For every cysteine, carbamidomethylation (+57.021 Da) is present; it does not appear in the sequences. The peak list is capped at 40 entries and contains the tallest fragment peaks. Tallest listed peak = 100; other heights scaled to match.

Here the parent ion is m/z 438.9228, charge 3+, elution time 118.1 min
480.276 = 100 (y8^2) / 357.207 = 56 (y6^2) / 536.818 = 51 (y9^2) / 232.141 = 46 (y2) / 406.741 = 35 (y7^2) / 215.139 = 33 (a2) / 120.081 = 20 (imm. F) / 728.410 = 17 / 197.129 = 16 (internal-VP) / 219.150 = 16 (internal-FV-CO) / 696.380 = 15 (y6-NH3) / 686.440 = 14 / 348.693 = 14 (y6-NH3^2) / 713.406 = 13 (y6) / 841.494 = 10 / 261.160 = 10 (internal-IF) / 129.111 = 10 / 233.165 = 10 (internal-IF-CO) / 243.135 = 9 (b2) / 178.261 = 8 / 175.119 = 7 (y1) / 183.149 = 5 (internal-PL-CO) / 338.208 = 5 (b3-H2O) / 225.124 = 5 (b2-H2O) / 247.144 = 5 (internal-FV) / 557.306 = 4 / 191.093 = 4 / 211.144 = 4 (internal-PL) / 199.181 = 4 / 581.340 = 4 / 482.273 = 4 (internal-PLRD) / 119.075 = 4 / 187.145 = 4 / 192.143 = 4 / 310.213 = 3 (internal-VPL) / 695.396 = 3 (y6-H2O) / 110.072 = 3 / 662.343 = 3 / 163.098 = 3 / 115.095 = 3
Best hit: ELIFVPLRDGR
Probability: 99%
Modified residues: none
Share of listed intensity explained: 83%
Bond coverage: 6 of 10
Organism: Rhizobium etli
Order not fixed by the main ion series: E1-L2, P6-D9

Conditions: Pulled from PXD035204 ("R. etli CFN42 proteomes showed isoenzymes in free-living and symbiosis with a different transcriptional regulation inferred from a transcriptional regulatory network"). Sampled organism(s): Rhizobium etli CFN 42. Sample conditions: strain: CFN42; material: free-living cells; setting: free-living culture; time: 6 h growth; medium: minimal medium with ammonium chloride and succinate. The peptides come from proteins digested with trypsin. These are HCD spectra acquired on LTQ.